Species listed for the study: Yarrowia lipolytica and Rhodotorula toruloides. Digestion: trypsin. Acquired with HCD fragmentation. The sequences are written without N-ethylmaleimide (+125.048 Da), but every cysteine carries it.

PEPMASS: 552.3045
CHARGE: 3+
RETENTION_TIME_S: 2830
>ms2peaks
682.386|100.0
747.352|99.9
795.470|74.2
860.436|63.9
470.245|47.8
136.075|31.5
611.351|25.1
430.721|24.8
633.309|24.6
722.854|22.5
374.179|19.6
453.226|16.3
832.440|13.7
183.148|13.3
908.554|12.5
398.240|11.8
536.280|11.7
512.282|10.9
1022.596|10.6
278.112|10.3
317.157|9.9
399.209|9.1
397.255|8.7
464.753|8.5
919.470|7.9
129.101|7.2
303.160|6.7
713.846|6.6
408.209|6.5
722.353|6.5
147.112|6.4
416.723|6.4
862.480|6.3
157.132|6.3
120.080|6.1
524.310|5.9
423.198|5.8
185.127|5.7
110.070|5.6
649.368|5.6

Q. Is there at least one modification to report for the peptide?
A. No, there is none to report.

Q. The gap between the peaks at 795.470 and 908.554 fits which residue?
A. The gap equals 113.084 and corresponds to leucine or isoleucine (L/I), which has a residue mass of 113.084.

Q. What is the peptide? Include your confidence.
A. RGGQAYNIIAVDHLK
Estimated probability: 99%
Alternatives: none

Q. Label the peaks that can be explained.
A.
  682.386 y(6)
  747.352 b(7)
  795.470 y(7)
  860.436 b(8)
  470.245 b(5)
  136.075 Y immonium
  611.351 y(5)
  430.721 b(8)++
  633.309 b(6)
  374.179 b(7)++
  832.440 a(8)
  908.554 y(8)
  398.240 y(7)++
  512.282 y(4)
  1022.596 y(9)
  278.112 internal-YN
  317.157 b(6)++
  399.209 b(4)
  397.255 y(3)
  129.101 y(1)-H2O
  147.112 y(1)
  157.132 internal-IA-CO
  423.198 internal-AVDH
  185.127 internal-IA
  110.070 H immonium

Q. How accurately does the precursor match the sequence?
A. Calculated m/z 552.3056 implies an error of -2.1 ppm.

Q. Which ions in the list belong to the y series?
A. y1, y3, y4, y5, y6, y7, y8 and y9.